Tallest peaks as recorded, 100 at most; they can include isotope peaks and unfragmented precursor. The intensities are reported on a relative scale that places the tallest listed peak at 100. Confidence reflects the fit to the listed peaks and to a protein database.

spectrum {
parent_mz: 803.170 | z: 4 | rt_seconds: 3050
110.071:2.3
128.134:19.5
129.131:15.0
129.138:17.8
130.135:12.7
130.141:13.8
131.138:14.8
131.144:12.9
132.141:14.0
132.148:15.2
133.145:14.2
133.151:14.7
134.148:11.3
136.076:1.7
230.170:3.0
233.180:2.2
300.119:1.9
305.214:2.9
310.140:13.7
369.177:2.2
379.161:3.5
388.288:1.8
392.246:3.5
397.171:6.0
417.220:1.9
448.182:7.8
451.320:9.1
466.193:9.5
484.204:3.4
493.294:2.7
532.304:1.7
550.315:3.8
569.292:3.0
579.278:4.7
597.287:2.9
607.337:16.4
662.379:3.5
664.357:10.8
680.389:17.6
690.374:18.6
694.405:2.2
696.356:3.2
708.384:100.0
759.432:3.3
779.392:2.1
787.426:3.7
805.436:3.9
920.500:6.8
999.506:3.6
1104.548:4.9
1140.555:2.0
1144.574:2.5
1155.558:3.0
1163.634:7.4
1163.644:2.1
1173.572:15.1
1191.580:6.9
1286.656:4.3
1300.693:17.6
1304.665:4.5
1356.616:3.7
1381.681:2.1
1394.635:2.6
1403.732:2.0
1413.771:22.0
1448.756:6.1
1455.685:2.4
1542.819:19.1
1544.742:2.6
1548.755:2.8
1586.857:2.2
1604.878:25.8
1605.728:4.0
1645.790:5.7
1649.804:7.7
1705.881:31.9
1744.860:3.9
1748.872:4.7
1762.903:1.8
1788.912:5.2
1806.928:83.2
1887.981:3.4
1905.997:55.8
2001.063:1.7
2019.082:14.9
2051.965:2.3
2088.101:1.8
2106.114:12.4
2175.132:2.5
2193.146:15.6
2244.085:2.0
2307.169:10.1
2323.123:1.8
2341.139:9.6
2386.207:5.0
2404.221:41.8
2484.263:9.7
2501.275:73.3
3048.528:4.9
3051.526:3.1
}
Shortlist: {"[+304.2071]-STGGTPPDSSLVTYELHSRPEQDK[+304.2071]": "99%"}
Modified residues: a TMTpro tag on the N-terminus and a TMTpro tag on K24
Calculated monoisotopic mass: 3208.6497 Da
Explained intensity: 71%
Protein: Dynactin subunit 2 (Dctn2, Q6AYH5)
Position in protein: 195-218
Species: Rattus norvegicus
Residues the ladder does not order: P7-D8, S18-R19, P20-E21, Q22-D23
Matched peaks: 451.320 -> y1 +K[+304.2071]; 694.405 -> y3 +QD; 920.500 -> y5 +PE; 1163.634 -> y7 +SR; 1300.693 -> y8 +H; 1413.771 -> y9 +L; 1542.819 -> y10 +E; 1705.881 -> y11 +Y; 1806.928 -> y12 +T; 1905.997 -> y13 +V; 2019.082 -> y14 +L; 2106.114 -> y15 +S; 2193.146 -> y16 +S; 392.246 -> b1 +[+304.2071]-S; 493.294 -> b2 +T; 550.315 -> b3 +G; 607.337 -> b4 +G; 708.384 -> b5 +T; 805.436 -> b6 +P; 1104.548 -> b9 +PDS; 1191.580 -> b10 +S; 1304.665 -> b11 +L; 1403.732 -> b12 +V; 1788.912 -> y12-H2O; 1887.981 -> y13-H2O; 2001.063 -> y14-H2O; 2088.101 -> y15-H2O; 2175.132 -> y16-H2O; 2484.263 -> y19-H2O; 532.304 -> b3-H2O; 690.374 -> b5-H2O; 787.426 -> b6-H2O; 999.506 -> b8-H2O; 1173.572 -> b10-H2O; 1286.656 -> b11-H2O; 680.389 -> a5; 300.119 -> internal PDS; 310.140 -> internal PPD; 397.171 -> internal PPDS; 484.204 -> internal PPDSS; 597.287 -> internal PPDSSL; 110.071 -> H immonium; 136.076 -> Y immonium; 305.214 -> tag ion; 128.134 -> tag reporter; 129.131 -> tag reporter; 129.138 -> tag reporter; 130.135 -> tag reporter; 130.141 -> tag reporter; 131.138 -> tag reporter; 131.144 -> tag reporter; 132.141 -> tag reporter; 132.148 -> tag reporter; 133.145 -> tag reporter; 133.151 -> tag reporter; 134.148 -> tag reporter

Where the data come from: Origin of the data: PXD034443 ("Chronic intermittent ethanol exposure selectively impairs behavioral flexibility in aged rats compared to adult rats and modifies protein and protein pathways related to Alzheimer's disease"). Sample: Rattus norvegicus. Sample conditions: material: hippocampus; time: aged (70 weeks old at start); tmt mix: ethanol gavage and water gavage rats; fraction: 18. Protein cleavage by trypsin. Acquired on Q Exactive HF.